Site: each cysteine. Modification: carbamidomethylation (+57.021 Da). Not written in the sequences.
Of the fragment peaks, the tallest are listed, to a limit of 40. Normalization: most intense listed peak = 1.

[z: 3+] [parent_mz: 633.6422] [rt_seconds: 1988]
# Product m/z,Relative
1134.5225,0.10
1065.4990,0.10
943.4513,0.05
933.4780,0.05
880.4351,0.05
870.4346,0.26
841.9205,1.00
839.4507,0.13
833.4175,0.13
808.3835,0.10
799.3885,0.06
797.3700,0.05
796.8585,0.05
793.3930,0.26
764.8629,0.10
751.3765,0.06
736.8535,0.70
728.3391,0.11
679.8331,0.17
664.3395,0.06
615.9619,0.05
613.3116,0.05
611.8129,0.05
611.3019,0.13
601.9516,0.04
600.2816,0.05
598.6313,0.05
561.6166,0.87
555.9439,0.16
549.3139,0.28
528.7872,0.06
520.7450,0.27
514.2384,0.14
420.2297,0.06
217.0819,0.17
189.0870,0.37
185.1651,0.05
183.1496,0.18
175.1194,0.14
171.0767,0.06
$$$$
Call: SEPLNHRGQSEDNFLR (99%)
Modified residues: none | Calculated mass: 1897.9031 Da | Matched intensity: 66% | Backbone bonds with an ion: 9 of 15 | Precursor neutral mass: 1897.905 Da | Residues whose order the peaks leave open: S1-E2, P3-L4, G8-S10, N13-L15
Fragment matches:
  175.1194 y1
  549.3139 y4
  664.3395 y5
  793.3930 y6
  1065.4990 y9
  611.3019 y10++
  679.8331 y11++
  736.8535 y12++
  841.9205 y14++
  561.6166 y14+++
  217.0819 b2
  728.3391 y12-NH3++
  833.4175 y14-NH3++
  189.0870 a2

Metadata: Organism: Homo sapiens. Conditions of this sample: strain: U2OS; treatment: hydroxyurea; time: 24 h; extract: His10-SUMO-2 conjugate purification (denaturing). Cleavage enzyme: trypsin. Ions fragmented via HCD.